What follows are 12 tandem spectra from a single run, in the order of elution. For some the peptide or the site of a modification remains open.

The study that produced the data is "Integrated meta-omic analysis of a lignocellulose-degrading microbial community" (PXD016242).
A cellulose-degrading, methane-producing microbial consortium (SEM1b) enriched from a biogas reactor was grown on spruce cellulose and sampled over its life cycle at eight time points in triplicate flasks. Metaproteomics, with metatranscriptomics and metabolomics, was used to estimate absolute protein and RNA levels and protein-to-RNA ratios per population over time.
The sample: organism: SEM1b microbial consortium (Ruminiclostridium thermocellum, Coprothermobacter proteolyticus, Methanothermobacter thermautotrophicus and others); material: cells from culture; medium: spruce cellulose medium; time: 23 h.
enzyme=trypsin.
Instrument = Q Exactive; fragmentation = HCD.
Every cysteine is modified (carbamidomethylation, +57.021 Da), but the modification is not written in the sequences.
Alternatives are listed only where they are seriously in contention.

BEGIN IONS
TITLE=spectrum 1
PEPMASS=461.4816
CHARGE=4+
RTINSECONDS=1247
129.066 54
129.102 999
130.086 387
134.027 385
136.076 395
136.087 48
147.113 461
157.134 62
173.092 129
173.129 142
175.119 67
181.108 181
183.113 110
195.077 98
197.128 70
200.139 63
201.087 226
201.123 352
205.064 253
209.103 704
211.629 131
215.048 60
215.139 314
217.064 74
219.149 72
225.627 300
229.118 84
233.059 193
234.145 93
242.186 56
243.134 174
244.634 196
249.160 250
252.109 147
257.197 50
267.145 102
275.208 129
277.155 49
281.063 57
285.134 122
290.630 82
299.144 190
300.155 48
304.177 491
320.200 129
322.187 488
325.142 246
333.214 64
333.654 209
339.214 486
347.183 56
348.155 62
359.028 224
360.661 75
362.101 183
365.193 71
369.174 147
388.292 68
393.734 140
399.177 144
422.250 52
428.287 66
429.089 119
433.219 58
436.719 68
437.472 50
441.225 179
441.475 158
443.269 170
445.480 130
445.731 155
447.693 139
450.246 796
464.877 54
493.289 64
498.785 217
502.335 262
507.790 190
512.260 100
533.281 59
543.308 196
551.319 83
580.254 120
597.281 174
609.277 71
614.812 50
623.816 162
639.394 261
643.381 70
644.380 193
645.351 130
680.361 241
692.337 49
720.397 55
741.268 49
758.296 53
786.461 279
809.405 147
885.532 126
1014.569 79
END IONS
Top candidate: HALQM(ox)CAEVFHNLKK with an M+1 precursor
Estimated probability: 0.90
Modifications: oxidation on M5
Monoisotopic mass: 1840.9076 Da
Cleavages seen: 13 of 14
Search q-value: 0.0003
Peak assignments: 129.102 y1-H2O, 450.246 b4, 209.103 b2, 304.177 b3-H2O, 322.187 b3, 147.113 y1, 130.086 y1-NH3, 225.627 b4²⁺, 786.461 y6, 502.335 y4, 639.394 y5, 498.785 y8-H2O²⁺, 543.308 y9²⁺, 299.144 b5²⁺, 507.790 y8²⁺, 181.108 a2, 597.281 b5, 443.269 y7²⁺, 399.177 int. FHN, 393.734 y6²⁺, 320.200 y5²⁺, 275.208 y2, 885.532 y7, 580.254 b5-NH3, 512.260 int. FHNL, 290.630 b5-NH3²⁺, 1014.569 y8, 365.193 int. HNL, 388.292 y3, 493.289 int. HNLK, 533.281 b5-CH4SO, 433.219 b4-NH3, 422.250 a4, 257.197 y2-H2O, 614.812 y10-NH3²⁺, 300.155 int. AEV

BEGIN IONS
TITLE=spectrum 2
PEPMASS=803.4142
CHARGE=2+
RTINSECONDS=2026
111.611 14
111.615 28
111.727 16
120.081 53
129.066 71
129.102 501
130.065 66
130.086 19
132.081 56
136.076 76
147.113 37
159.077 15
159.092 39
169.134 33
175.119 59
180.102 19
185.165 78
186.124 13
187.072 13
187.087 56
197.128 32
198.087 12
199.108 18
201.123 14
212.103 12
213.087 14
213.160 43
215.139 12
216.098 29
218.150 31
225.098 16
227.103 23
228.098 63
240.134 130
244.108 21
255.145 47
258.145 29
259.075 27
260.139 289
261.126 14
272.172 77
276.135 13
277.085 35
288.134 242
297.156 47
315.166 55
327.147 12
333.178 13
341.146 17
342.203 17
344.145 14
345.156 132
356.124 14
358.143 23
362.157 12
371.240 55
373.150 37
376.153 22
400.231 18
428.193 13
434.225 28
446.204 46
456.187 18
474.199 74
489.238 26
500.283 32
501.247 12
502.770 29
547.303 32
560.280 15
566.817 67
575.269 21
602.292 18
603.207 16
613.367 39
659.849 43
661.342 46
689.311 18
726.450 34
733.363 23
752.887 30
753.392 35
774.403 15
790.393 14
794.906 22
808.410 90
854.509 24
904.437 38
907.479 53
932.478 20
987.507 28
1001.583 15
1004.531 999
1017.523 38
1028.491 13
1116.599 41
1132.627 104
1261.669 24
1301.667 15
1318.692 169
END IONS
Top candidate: LVEM(ox)VLNNEITDAK with an M+1 precursor
Estimated probability: 0.90
Modifications: oxidation on M4
Monoisotopic mass: 1603.8127 Da
Cleavages seen: 10 of 13
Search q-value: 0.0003
Peak assignments: 129.102 y1-H2O, 185.165 a2, 315.166 y3-H2O, 213.160 b2, 1116.599 y10, 904.437 y8, 1017.523 y9, 147.113 y1, 218.150 y2, 434.225 y4, 489.238 b4, 130.086 y1-NH3, 342.203 b3, 790.393 y7, 201.123 y2-NH3, 333.178 y3

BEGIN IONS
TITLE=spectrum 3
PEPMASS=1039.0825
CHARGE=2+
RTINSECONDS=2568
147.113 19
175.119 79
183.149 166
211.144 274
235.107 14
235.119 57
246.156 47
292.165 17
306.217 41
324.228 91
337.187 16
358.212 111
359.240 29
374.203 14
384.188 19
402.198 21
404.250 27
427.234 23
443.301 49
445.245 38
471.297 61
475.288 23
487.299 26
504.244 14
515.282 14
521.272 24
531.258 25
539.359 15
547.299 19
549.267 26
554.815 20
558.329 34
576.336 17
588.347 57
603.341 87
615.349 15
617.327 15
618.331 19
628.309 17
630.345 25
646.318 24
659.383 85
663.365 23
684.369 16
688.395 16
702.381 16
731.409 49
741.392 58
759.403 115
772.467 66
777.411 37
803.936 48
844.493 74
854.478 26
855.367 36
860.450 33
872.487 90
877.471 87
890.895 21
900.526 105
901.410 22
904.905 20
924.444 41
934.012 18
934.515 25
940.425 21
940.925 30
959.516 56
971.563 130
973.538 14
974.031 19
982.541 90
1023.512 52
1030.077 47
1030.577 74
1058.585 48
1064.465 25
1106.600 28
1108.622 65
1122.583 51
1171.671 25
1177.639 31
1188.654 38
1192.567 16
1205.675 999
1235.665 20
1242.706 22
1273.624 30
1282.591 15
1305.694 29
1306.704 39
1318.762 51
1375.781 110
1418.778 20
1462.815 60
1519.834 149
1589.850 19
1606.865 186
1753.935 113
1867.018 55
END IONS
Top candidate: LPIFSGSGLPHAQLTAQIAR
Estimated probability: 0.75
Peak assignments: 1205.675 y11, 211.144 b2, 1606.865 y16, 183.149 a2, 1519.834 b15, 971.563 y9, 759.403 b8, 1753.935 y17, 358.212 int. PIF, 1375.781 y13, 900.526 y8, 324.228 b3, 872.487 b9, 982.541 y19²⁺, 603.341 y11²⁺, 877.471 y17²⁺, 659.383 y6, 175.119 y1, 844.493 a9, 1030.577 prec-NH3²⁺, 772.467 y7, 1108.622 y10, 471.297 b4, 1462.815 y14, 741.392 b8-H2O, 235.119 int. PH, 1867.018 y18, 1318.762 y12, 443.301 a4, 731.409 a8, 803.936 y16²⁺, 246.156 y2, 1030.077 prec-H2O²⁺, 306.217 b3-H2O, 1306.704 b13 M+1, 1188.654 y11-NH3, 445.245 int. PIFS, 558.329 b5, 1177.639 b12, 1305.694 b13, 359.240 y3, 1106.600 b11, 854.478 b9-H2O, 487.299 y4, 934.515 y18²⁺ M+1, 1418.778 b14, 554.815 y10²⁺, 547.299 int. PHAQL, 1589.850 y16-NH3, 974.031 y19-NH3²⁺, 934.012 y18²⁺, 688.395 y13²⁺, 684.369 b7-H2O, 702.381 b7, 615.349 b6, 235.107 int. FS, 973.538 y19-H2O²⁺

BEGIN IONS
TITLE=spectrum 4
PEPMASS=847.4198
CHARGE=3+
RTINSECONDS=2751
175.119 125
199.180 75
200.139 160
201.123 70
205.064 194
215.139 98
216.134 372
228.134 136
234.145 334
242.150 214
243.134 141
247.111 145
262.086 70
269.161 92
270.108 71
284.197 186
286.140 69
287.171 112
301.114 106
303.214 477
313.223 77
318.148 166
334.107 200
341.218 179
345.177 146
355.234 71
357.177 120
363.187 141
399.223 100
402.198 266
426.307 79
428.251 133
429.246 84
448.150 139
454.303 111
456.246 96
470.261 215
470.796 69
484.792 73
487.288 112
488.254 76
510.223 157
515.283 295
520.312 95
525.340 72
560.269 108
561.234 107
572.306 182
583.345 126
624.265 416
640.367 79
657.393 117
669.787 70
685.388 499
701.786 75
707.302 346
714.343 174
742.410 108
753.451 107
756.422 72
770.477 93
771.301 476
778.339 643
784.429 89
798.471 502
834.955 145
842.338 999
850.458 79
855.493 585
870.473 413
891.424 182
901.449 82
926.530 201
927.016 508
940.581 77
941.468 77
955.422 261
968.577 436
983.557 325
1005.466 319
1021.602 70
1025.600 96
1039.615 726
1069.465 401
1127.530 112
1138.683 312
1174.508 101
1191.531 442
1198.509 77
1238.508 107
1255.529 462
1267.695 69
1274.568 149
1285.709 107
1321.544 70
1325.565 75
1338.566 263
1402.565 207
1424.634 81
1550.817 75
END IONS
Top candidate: SKADIGLIGLAVM(ox)GENLAMNM(diox)ESK
Estimated probability: 0.50
Runners-up: SKADIGLIGLAVM(ox)GENLAM(diox)NMESK, probability 0.35
Peak assignments, taking the likeliest candidate: 842.338 y7, 1039.615 b11, 855.493 b9, 798.471 b8, 685.388 b7, 771.301 y6, 1255.529 y11, 968.577 b10, 1069.465 y9, 216.134 b2, 234.145 y2, 1138.683 b12, 515.283 b5, 402.198 b4, 1338.566 y12-CH4SO, 955.422 y8, 242.150 int. GLA, 1402.565 y12, 334.107 int. M(ox)GE, 205.064 int. M(ox)G, 284.197 int. IGL, 572.306 b6, 341.218 int. GLIG, 318.148 int. AVM(ox), 200.139 int. KA, 345.177 y3-H2O, 247.111 int. VM(ox), 363.187 y3, 448.150 int. M(ox)GEN, 228.134 int. NL, 428.251 b9²⁺, 357.177 int. ENL, 657.393 a7, 487.288 a5, 287.171 b3, 1238.508 y11-NH3, 1285.709 b13, 301.114 int. GEN, 399.223 int. DIGL, 520.312 b11²⁺, 770.477 a8, 269.161 b3-H2O, 940.581 a10, 1198.509 y10, 701.786 y12²⁺, 484.792 b10²⁺, 355.234 int. IGLA, 1021.602 b11-H2O, 669.787 y12-CH4SO²⁺, 286.140 int. DIG

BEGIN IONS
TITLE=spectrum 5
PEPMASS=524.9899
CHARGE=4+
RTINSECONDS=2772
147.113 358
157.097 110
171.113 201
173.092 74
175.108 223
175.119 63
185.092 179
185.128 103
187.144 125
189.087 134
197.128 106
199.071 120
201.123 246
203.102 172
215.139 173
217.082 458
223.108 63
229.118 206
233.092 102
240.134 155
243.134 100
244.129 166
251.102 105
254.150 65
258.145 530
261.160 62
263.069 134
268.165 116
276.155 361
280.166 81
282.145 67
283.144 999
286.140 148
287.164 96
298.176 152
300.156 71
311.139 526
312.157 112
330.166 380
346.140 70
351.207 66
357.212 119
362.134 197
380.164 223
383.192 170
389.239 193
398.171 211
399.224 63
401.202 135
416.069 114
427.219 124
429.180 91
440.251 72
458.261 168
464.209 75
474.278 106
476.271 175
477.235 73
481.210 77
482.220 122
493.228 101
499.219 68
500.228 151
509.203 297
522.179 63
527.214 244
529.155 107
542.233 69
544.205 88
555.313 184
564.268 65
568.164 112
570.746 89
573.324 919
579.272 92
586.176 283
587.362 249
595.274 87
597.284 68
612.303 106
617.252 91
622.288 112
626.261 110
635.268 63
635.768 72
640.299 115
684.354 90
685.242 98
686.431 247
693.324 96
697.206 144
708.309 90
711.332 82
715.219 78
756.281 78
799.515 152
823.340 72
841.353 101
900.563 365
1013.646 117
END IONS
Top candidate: FYSELAVEGLM(ox)DEPSLEK plus an aluminium ion in place of three protons (+23.958 Da), site not determined
Estimated probability: 0.90
Peak assignments: 283.144 a2, 573.324 y5, 258.145 y2-H2O, 311.139 b2, 217.082 int. SE, 330.166 int. SEL, 276.155 y2, 147.113 y1, 509.203 b4-H2O, 201.123 int. SL, 527.214 b4, 380.164 b3-H2O, 398.171 b3, 229.118 int. VE, 171.113 int. AV, 389.239 y3, 555.313 y5-H2O, 185.092 int. PS, 476.271 y4, 215.139 int. EL-CO, 458.261 y4-H2O, 298.176 int. PSL, 286.140 int. VEG, 401.202 int. SELA, 189.087 int. SE-CO, 427.219 int. EPSL, 199.071 int. SE-H2O, 640.299 b5, 416.069 int. M(ox)D(al)E, 312.157 int. SEL-H2O, 622.288 b5-H2O, 157.097 int. PS-CO, 529.155 int. LM(ox)D(al)E, 612.303 a5, 251.102 int. YS, 185.128 int. LA, 233.092 int. YS-H2O, 493.228 int. YSEL, 841.353 y7, 243.134 int. EL, 693.324 b6-H2O, 287.164 y5²⁺, 684.354 y6-H2O, 570.746 y10-H2O²⁺, 711.332 b6, 280.166 int. PSL-H2O, 823.340 y7-H2O, 635.768 y11-H2O²⁺ M+1, 300.156 int. AVE, 542.233 y9-H2O²⁺, 499.219 a4, 282.145 int. AVE-H2O, 399.224 int. VEGL, 223.108 int. YS-CO, 635.268 y11-H2O²⁺

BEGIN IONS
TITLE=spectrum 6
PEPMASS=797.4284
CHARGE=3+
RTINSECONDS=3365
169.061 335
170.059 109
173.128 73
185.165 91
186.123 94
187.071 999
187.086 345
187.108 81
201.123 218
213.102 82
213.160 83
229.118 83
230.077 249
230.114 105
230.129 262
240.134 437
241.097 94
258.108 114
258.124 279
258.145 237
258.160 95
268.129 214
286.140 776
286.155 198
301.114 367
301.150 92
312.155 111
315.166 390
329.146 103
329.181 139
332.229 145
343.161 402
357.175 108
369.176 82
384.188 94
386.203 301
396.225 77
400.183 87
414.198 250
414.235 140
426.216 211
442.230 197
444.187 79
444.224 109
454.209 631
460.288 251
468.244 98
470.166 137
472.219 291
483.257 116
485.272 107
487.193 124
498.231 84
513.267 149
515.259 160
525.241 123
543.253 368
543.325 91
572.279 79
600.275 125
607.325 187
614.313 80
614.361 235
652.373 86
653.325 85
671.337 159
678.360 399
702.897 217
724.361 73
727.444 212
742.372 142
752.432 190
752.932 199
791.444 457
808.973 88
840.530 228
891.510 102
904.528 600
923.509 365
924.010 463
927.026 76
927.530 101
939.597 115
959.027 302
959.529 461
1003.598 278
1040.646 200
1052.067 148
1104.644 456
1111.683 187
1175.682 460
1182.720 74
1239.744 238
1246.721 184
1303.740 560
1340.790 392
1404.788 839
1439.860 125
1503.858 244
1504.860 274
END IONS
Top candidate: EGVWAGGDIVTGSATVILAMGAGKK with an M+2 precursor
Estimated probability: 0.98
Modifications: none
Monoisotopic mass: 2387.2519 Da
Cleavages seen: 12 of 24
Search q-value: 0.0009
Peak assignments: 187.071 b2, 1404.788 y15, 286.140 b3, 454.209 b4-H2O, 1303.740 y14, 924.010 y20²⁺ M+1, 959.529 y21²⁺ M+1, 343.161 int. GGDI, 543.253 b5, 301.114 int. AGGD, 923.509 y20²⁺, 169.061 b2-H2O, 959.027 y21²⁺, 472.219 b4, 1504.860 y16 M+1, 460.288 y5, 230.077 int. GGD, 1503.858 y16, 258.145 a3, 702.897 y15²⁺, 268.129 b3-H2O, 752.932 y16²⁺ M+1, 752.432 y16²⁺, 1246.721 y13, 515.259 a5, 1052.067 y22²⁺, 332.229 y3, 600.275 b6, 525.241 b5-H2O, 444.224 a4, 808.973 y17²⁺, 652.373 y14²⁺, 572.279 a6

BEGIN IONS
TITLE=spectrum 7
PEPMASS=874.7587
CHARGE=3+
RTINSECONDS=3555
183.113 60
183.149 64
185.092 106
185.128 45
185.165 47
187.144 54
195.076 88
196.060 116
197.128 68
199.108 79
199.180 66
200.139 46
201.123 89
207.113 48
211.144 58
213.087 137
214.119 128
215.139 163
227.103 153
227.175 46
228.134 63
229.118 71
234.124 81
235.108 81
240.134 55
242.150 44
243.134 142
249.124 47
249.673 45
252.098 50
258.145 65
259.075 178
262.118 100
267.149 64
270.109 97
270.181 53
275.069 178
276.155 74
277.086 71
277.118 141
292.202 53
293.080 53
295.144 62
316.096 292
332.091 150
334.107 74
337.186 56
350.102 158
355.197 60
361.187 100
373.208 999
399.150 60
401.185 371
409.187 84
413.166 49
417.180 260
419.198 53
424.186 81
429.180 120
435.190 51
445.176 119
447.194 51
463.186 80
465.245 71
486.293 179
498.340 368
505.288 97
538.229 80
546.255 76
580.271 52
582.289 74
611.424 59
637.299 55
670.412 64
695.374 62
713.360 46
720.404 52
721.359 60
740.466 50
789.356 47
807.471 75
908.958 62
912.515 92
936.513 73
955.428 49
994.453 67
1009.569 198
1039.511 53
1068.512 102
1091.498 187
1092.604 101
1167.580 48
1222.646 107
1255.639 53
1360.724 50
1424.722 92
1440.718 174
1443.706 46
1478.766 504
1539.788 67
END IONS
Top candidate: EM(ox)GIVNFFEVGQM(diox)GVEHALLPEK
Estimated probability: 0.90
Modifications: oxidation on M2 and dioxidation on M13
Monoisotopic mass: 2621.2506 Da
Cleavages seen: 14 of 22
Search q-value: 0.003
Peak assignments: 373.208 y3, 316.096 b3-H2O, 486.293 y4, 259.075 b2-H2O, 1440.718 y13, 213.087 b2-CH4SO, 429.180 b4-H2O, 1092.604 y10, 361.187 int. VNF, 270.109 b3-CH4SO, 409.187 int. NFF, 424.186 int. FFE, 538.229 int. NFFE, 546.255 b5, 807.471 y7, 276.155 y2, 334.107 b3, 936.513 y8, 277.086 b2, 1539.788 y14, 258.145 y2-H2O, 670.412 y6, 355.197 y3-H2O, 1255.639 y11, 419.198 a4, 270.181 int. GIV, 447.194 b4, 789.356 b7-H2O

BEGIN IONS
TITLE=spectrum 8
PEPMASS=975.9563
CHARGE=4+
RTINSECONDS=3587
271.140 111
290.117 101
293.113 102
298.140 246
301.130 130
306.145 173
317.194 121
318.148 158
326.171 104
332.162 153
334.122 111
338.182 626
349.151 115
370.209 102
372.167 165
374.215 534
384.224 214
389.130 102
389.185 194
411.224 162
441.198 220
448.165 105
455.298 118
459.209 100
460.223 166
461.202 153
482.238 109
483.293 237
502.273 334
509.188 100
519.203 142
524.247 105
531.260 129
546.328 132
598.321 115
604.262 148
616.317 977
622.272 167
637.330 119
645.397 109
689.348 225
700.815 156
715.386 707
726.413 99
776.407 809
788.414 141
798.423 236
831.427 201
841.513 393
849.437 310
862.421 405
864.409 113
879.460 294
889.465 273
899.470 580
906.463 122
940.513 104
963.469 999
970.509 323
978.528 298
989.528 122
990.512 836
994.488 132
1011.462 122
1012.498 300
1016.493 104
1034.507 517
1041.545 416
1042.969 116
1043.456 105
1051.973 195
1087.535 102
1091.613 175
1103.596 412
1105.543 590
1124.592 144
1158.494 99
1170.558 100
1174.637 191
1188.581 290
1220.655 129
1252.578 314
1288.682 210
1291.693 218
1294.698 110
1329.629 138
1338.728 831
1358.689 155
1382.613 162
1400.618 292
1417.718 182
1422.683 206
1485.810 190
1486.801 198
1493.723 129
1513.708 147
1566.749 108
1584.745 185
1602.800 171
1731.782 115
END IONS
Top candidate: ELTDYKVYGTDDLAMWNAYAAAGLM(diox)AATM(ox)VNQGAAR
Estimated probability: 0.90
Modifications: dioxidation on M25 and oxidation on M29
Monoisotopic mass: 3899.7805 Da
Cleavages seen: 16 of 35
Peak assignments: 963.469 y9, 616.317 y6, 715.386 y7, 1105.543 y11, 899.470 y9-CH4SO, 374.215 y4, 1034.507 y10, 1041.545 y11-CH4SO, 862.421 y8, 502.273 y5, 970.509 y10-CH4SO, 849.437 b7, 1012.498 b8, 1400.618 b12, 798.423 y8-CH4SO, 441.198 b4-H2O, 831.427 b7-H2O, 1584.745 b14, 306.145 int. AYA, 622.272 b5, 372.167 int. WNA, 1382.613 b12-H2O, 700.815 b12²⁺, 604.262 b5-H2O, 1513.708 b13, 994.488 b8-H2O, 317.194 y3, 349.151 int. NAY, 271.140 int. AAAG, 482.238 y9²⁺, 326.171 b3-H2O, 1016.493 y10-H2O, 1087.535 y11-H2O, 389.130 int. GTDD, 459.209 b4

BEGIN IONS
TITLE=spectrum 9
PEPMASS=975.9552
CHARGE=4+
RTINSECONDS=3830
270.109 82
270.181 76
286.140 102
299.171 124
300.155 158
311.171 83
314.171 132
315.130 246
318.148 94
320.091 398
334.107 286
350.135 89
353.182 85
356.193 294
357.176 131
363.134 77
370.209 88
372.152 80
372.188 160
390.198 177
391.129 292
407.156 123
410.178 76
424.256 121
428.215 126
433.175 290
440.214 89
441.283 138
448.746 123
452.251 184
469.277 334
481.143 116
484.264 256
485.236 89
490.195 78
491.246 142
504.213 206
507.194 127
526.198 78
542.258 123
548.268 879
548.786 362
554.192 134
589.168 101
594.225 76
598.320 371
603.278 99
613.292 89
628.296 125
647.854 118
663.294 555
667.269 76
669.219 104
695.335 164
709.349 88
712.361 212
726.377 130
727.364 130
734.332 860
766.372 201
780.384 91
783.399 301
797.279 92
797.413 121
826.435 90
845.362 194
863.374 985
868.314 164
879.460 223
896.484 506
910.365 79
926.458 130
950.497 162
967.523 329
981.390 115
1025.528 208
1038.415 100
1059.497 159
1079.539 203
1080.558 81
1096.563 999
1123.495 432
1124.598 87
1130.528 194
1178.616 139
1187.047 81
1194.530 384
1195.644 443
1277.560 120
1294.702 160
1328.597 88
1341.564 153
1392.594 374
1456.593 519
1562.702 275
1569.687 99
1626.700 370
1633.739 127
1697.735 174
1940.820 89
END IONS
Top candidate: AVANINEALAEVVIGM(ox)DAYDQAGIDMAM(diox)IEADGTENK
Estimated probability: 0.55
Runners-up: AVANINEALAEVVIGM(ox)DAYDQAGIDM(diox)AMIEADGTENK, probability 0.30
Peak assignments, taking the likeliest candidate: 1096.563 b11, 863.374 y8, 548.268 y5, 734.332 y7, 663.294 y6, 1456.593 y13, 896.484 b9, 320.091 int. GM(ox)D, 1626.700 y15, 469.277 b5, 967.523 b10, 783.399 b8, 356.193 b4, 391.129 int. GM(ox)DA, 433.175 int. IGM(ox)D, 334.107 int. M(ox)DA, 315.130 int. NEA, 879.460 b9-NH3, 712.361 b7, 1079.539 b11-NH3, 766.372 b8-NH3, 845.362 y8-H2O, 452.251 b5-NH3, 390.198 y3, 1697.735 y16, 695.335 b7-NH3, 950.497 b10-NH3, 372.188 y3-H2O, 1294.702 b13, 300.155 int. AEV, 1341.564 y12, 491.246 y4, 1178.616 b12-NH3, 441.283 a5, 314.171 int. EAL, 357.176 int. INE, 428.215 int. INEA, 299.171 int. ANI, 407.156 int. YDQ, 481.143 int. DMAM(diox), 286.140 int. GID, 1569.687 y14, 318.148 int. IGM(ox), 350.135 int. DAY, 1940.820 y18, 370.209 int. QAGI, 372.152 int. DQAG, 270.181 int. VIG

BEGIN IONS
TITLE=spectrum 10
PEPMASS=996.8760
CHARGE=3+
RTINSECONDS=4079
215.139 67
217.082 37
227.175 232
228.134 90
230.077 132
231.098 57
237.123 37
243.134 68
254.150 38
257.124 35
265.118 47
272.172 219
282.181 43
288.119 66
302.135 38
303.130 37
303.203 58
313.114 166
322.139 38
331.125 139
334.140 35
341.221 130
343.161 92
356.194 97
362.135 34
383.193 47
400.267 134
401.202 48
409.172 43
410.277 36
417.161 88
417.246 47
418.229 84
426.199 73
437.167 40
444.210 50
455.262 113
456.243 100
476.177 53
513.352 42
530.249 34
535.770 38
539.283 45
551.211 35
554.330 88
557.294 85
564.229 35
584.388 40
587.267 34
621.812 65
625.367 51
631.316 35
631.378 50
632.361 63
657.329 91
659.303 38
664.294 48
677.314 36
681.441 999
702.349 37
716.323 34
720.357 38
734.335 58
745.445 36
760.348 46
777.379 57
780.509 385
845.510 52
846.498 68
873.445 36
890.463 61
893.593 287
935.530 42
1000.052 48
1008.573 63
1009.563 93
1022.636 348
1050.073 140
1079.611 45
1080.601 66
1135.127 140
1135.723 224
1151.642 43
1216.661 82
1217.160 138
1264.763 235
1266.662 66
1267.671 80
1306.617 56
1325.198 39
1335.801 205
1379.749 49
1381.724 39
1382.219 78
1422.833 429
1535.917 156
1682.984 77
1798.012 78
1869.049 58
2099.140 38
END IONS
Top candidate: no peptide assigned

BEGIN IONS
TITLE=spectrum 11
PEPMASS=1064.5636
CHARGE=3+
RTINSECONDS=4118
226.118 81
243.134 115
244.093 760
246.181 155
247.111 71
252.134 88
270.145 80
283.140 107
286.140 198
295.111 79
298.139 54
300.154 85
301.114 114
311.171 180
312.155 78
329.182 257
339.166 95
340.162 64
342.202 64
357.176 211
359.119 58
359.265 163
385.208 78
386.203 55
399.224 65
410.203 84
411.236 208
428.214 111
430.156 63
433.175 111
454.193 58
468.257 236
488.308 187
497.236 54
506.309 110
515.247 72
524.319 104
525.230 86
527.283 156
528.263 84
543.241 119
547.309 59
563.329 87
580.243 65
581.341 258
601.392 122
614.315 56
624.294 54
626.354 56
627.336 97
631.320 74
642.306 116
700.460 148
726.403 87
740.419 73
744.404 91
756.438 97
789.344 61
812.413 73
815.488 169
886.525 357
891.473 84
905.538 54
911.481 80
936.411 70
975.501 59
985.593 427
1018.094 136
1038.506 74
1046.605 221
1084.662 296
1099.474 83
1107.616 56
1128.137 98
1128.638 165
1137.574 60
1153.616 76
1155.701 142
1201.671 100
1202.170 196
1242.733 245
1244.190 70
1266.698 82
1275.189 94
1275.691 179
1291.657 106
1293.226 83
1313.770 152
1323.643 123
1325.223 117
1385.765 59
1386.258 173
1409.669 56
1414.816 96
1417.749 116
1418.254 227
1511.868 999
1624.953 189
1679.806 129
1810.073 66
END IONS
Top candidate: GDAIGEVM(ox)FYGPGAGKLPTASAVVADVIEIVK with an M+1 precursor
Estimated probability: 0.99
Modifications: oxidation on M8
Monoisotopic mass: 3189.6632 Da
Cleavages seen: 24 of 31
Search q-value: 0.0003
Peak assignments: 1511.868 y15, 244.093 b3, 985.593 y9, 886.525 y8, 1084.662 y10, 329.182 a4, 1242.733 y12, 1418.254 y28²⁺ M+1, 1046.605 y22²⁺, 357.176 b4, 411.236 int. PGAGK, 286.140 int. GEV, 1202.170 y24²⁺ M+1, 1624.953 y16, 488.308 y4, 1275.691 y25²⁺ M+1, 1386.258 y28-CH4SO²⁺ M+1, 815.488 y7, 1128.638 y23²⁺ M+1, 359.265 y3, 527.283 int. PTASAV, 246.181 y2, 1313.770 y13, 700.460 y6, 1155.701 y11, 1018.094 y21²⁺, 1679.806 b17, 601.392 y5, 543.241 b6, 1417.749 y28²⁺, 642.306 b7, 243.134 int. IE, 428.214 int. PTASA, 433.175 int. GEVM(ox), 283.140 int. GPGA, 524.319 int. PGAGKL, 1201.671 y24²⁺, 1128.137 y23²⁺, 756.438 y15²⁺, 1414.816 y14, 339.166 b4-H2O, 1275.189 y25²⁺, 252.134 int. PTA-H2O, 525.230 b6-H2O, 300.154 int. DAI, 1099.474 b10, 226.118 int. PGA, 270.145 int. PTA, 295.111 int. M(ox)F, 385.208 int. VVAD, 515.247 a6, 247.111 int. VM(ox), 936.411 b9, 1810.073 y18, 399.224 int. IGEV, 342.202 int. VIE, 789.344 b8, 1385.765 y28-CH4SO²⁺, 614.315 a7, 624.294 b7-H2O, 905.538 y18²⁺

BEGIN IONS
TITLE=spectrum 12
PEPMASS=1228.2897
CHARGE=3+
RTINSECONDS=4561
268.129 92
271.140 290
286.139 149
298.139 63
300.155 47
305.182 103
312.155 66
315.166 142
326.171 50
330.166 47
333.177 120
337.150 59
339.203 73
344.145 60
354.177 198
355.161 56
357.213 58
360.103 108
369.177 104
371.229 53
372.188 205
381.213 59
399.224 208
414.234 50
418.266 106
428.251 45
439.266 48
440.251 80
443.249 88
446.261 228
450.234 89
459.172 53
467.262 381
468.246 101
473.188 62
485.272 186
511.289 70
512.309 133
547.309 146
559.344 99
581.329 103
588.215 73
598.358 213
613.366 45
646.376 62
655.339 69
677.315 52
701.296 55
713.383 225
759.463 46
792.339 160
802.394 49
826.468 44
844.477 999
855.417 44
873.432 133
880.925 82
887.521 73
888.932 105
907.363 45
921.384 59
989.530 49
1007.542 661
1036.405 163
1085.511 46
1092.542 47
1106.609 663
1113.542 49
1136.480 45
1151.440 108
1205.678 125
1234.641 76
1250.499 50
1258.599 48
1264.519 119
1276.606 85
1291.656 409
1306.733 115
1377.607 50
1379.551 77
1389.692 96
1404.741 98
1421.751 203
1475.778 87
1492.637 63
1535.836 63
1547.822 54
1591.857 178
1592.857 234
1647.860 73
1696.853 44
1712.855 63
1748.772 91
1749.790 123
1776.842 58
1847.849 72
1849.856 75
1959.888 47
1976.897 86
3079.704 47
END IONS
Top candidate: NGVTIIDPDSTYIDEDVEIGIDTVVYPSTIIEGK with an M+2 precursor
Estimated probability: 0.99
Modifications: none
Monoisotopic mass: 3679.8244 Da
Cleavages seen: 21 of 33
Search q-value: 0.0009
Peak assignments: 844.477 y8, 1106.609 y10, 1007.542 y9, 467.262 b5-H2O, 271.140 b3, 1592.857 y15 M+1, 446.261 y4, 713.383 b7, 598.358 b6, 399.224 int. VEIG, 372.188 b4, 1421.751 y13, 354.177 b4-H2O, 485.272 b5, 1591.857 y15, 286.139 int. GID, 315.166 y3-H2O, 512.309 int. PSTII, 1205.678 y11, 1749.790 b16 M+1, 333.177 y3, 1306.733 y12, 360.103 int. DED, 581.329 b6-NH3, 468.246 b5-NH3, 559.344 y5, 1389.692 b13, 1748.772 b16, 443.249 int. TIID, 1976.897 b18, 1276.606 b12, 1847.849 b17, 312.155 int. IDT-H2O, 473.188 int. IDED, 344.145 int. EDV, 355.161 b4-NH3, 371.229 int. GVTI, 459.172 int. DEDV, 677.315 int. PDSTYI, 326.171 int. IDP, 1113.542 b11, 989.530 y9-H2O, 1258.599 b12-H2O, 300.155 int. EIG, 330.166 int. IDT, 1959.888 b18-NH3, 428.251 y4-H2O, 826.468 y8-H2O, 1696.853 y31-H2O²⁺